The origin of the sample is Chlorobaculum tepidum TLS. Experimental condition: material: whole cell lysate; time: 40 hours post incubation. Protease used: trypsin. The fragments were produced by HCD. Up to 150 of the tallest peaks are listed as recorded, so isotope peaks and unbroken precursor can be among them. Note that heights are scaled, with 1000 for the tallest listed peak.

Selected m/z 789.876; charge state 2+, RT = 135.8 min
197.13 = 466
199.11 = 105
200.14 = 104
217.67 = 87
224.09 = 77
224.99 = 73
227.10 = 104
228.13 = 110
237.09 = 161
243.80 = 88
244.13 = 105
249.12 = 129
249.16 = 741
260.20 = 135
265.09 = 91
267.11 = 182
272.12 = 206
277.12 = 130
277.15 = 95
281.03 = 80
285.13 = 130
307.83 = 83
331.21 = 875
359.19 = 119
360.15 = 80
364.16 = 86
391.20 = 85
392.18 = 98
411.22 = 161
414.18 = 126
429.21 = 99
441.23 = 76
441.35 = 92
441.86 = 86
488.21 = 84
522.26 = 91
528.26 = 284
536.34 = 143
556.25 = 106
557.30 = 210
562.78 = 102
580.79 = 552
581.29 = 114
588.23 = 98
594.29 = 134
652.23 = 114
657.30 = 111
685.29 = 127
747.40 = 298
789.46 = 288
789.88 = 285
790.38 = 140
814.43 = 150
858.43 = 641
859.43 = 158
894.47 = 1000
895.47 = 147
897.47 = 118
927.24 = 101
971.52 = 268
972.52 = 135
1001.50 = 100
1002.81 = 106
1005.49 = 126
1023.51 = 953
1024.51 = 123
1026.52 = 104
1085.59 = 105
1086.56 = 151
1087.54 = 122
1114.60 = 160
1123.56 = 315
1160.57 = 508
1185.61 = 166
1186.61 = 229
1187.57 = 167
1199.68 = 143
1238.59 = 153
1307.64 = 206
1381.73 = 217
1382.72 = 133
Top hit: YIDPEM[+15.9949]YDYLLK, 0.90
PTMs: oxidation on M6 | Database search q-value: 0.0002 | Protein match: GTP pyrophosphokinase (relA, Q8KC80) | Observed mass: 1577.737 Da
Marked peaks: 249.16 a2, 260.20 y2, 277.15 b2, 392.18 b3, 536.34 y4, 594.29 y9++, 814.43 y6, 897.47 y7-CH4SO, 1026.52 y8-CH4SO, 1123.56 y9-CH4SO, 1187.57 y9, 1238.59 y10-CH4SO